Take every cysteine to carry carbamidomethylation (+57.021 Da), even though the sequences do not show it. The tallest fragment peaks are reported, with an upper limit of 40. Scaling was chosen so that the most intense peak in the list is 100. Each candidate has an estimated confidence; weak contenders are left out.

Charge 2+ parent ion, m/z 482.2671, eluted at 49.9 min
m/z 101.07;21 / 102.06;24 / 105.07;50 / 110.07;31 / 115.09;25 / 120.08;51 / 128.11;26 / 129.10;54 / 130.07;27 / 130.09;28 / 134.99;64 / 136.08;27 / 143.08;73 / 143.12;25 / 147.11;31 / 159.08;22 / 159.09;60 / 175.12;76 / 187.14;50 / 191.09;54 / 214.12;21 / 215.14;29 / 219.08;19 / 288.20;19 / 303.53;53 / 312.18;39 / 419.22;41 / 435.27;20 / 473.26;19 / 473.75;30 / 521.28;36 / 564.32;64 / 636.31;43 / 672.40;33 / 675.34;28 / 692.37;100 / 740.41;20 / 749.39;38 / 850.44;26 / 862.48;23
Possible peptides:
- TGIQEFLR	secure
PTMs: none | Matched intensity: 33% | Bond coverage: 7 of 7 | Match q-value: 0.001 | Stretches of unproven order: none
Fragment ions:
m/z 101.07;21 immonium Q / 102.06;24 immonium E / 105.07;50 ? / 110.07;31 ? / 115.09;25 ? / 120.08;51 immonium F / 128.11;26 ? / 129.10;54 ? / 130.07;27 ? / 130.09;28 ? / 134.99;64 ? / 136.08;27 ? / 143.08;73 ? / 143.12;25 ? / 147.11;31 ? / 159.08;22 b2 / 159.09;60 ? / 175.12;76 y1 / 187.14;50 ? / 191.09;54 ? / 214.12;21 ? / 215.14;29 ? / 219.08;19 ? / 288.20;19 y2 / 303.53;53 ? / 312.18;39 ? / 419.22;41 ? / 435.27;20 y3 / 473.26;19 p-18(2+) / 473.75;30 p-17(2+) / 521.28;36 ? / 564.32;64 y4 / 636.31;43 ? / 672.40;33 ? / 675.34;28 y5-17 / 692.37;100 y5 / 740.41;20 ? / 749.39;38 ? / 850.44;26 ? / 862.48;23 y7

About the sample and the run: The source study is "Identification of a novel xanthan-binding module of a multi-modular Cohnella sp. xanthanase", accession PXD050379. The biological material was derived from Cohnella sp. Sample details: strain: 56 VKM B-36720; genome: JAZDQE000000000; material: culture supernatant (secretome); extract: in-gel tryptic digest. The sample was digested using trypsin. Mass spectrometer: Q Exactive HF. Fragmentation method: HCD.